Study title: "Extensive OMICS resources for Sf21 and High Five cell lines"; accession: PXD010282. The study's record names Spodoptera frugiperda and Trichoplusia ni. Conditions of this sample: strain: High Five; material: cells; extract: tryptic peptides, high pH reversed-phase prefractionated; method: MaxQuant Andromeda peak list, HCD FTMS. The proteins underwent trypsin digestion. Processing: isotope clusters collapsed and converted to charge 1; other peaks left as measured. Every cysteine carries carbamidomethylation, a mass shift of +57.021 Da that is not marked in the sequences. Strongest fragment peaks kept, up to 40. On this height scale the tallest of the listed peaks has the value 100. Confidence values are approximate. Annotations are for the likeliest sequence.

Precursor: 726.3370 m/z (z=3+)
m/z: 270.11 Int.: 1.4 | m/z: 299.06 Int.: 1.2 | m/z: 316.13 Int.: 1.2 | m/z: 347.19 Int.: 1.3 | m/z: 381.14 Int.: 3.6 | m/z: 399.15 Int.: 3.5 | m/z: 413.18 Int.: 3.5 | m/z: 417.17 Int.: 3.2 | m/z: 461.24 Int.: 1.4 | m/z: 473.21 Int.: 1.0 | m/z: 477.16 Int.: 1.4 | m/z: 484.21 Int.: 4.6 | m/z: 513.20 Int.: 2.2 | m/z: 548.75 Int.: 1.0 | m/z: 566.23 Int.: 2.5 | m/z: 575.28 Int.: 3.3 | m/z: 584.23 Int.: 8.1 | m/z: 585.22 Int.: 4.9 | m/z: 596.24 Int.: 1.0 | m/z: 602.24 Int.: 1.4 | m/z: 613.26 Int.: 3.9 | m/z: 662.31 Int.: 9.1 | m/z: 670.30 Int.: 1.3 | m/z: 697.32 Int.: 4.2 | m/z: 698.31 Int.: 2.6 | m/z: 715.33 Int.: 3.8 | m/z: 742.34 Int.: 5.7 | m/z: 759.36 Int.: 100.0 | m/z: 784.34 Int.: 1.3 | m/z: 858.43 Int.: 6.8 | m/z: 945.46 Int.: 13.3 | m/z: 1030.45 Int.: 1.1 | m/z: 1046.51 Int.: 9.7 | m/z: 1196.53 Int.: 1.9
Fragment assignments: 759.36: y7+, 945.46: y9+, 1046.51: y10+, 662.31: y6+, 584.23: b6-H2O+, 858.43: y8+, 742.34: y7-NH3+, 585.22: b6-NH3+, 484.21: int PSNNA, 697.32: b7-H2O+, 715.33: b7+, 399.15: b4-H2O+, 413.18: int PSNN, 575.28: y5+, 417.17: b4+, 698.31: b7-NH3+, 513.20: b5-H2O+, 602.24: b6+, 461.24: y4+, 270.11: b3-H2O+, 347.19: y3+, 784.34: b8-H2O+, 316.13: int SNN, 1030.45: b10+
Suggested sequence: EGTENALSNNTTSVPSNNAEK
Assignment confidence: 99%
Modifications: none | Formula: C86H141N27O39 | Precursor error: +0.5 ppm | Cleavages seen: 12 of 20 | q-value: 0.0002 | Source protein: Gamma-taxilin (LOC113499300, A0A7E5W4D6) | Location: 11-31 | Measured neutral mass: 2175.989 Da | Order taken from the database: E1-E4, N5-A6, S8-N10, A19-K21